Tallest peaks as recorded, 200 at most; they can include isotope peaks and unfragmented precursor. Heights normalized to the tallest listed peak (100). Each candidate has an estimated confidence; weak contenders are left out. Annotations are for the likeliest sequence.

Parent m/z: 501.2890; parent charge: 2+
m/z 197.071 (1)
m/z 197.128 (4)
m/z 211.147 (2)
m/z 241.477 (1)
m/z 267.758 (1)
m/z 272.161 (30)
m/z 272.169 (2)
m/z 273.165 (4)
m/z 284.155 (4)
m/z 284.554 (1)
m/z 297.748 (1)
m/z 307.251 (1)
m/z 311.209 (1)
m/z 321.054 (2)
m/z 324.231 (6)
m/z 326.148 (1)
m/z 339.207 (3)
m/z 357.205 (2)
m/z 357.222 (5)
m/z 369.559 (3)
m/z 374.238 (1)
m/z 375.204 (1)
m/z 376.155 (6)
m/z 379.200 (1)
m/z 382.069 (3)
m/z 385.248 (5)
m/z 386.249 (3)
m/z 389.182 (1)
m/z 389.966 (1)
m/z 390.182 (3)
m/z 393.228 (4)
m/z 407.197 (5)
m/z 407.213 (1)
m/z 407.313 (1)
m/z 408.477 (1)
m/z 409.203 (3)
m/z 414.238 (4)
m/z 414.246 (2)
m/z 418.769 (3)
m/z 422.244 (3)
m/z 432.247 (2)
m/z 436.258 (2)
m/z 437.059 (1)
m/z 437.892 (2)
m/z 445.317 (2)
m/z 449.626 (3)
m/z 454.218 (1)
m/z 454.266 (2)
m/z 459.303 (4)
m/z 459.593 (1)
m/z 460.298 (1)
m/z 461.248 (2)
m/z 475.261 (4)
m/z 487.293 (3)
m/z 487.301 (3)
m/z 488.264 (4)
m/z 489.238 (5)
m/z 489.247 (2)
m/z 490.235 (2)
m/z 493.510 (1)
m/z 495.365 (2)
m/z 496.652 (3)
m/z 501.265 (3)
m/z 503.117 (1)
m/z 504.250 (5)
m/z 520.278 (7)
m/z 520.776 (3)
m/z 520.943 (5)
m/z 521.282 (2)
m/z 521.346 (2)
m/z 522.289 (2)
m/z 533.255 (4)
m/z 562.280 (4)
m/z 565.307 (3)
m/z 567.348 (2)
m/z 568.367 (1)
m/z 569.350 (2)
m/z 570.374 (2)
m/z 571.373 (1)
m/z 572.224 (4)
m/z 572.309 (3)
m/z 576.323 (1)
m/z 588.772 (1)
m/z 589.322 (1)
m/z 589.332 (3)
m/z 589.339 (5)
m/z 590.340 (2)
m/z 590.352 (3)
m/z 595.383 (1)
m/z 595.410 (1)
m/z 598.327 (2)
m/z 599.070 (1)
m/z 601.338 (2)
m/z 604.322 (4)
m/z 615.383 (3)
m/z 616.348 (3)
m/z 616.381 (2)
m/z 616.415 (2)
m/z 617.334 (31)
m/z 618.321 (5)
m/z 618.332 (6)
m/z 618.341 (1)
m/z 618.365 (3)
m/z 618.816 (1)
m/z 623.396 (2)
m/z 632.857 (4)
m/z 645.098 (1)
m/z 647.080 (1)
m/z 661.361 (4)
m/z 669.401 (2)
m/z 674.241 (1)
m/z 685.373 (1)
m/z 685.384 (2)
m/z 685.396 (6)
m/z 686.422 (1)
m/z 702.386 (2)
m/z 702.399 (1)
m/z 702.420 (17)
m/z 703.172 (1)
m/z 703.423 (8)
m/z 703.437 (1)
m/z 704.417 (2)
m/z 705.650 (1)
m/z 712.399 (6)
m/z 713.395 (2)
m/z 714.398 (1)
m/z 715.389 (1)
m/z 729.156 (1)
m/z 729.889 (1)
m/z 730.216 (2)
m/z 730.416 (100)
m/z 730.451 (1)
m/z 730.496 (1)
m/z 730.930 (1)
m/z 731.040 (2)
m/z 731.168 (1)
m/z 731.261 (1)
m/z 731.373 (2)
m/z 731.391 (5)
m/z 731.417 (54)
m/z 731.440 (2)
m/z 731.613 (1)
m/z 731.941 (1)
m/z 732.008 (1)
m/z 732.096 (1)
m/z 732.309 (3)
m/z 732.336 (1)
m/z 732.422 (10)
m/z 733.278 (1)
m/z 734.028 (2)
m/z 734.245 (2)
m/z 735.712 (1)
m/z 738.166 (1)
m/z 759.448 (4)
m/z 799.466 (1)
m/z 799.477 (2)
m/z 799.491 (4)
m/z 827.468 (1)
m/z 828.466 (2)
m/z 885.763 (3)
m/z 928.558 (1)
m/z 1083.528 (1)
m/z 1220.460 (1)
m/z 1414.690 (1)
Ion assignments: y3 272.161 | y4 385.248 | y6 595.383 | b3 407.197 | b4 504.250 | b5 617.334 | b6 730.416 | b7 827.468 | b7++ 414.238 | b3-H2O 389.182 | b6-H2O 712.399 | b6-NH3++ 357.205 | a3 379.200 | a5 589.339 | a6 702.420 | a7 799.477 | internal-PV 197.128 | internal-PL 211.147 | internal-PLI 324.231 | internal-DYP 376.155 | internal-YPLI 487.293 | internal-DYPL 489.238 | y3 M+1 273.165 | y4 M+1 386.249 | a5 M+1 590.340 | b5 M+1 618.341 | a6 M+1 703.423
Proposed peptides:
* KDYPLIPVG (0.98)
Mods: none
Theoretical neutral mass: 1000.5593 Da
Precursor mass error: +4.1 ppm
Matched intensity: 43%
Backbone bonds with an ion: 5 of 8
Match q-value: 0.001
Protein match: Catalase (Cat, P24270)
Neutral mass: 1000.563 Da
Residues whose order the peaks leave open: K1-Y3, V8-G9

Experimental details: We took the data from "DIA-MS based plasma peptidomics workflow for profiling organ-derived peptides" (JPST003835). The sample is from Mus musculus. Sample details: material: liver; extract: endogenous peptide extract. The peptides under study were measured in the absence of a protease digestion step. Spectrometer: timsTOF HT.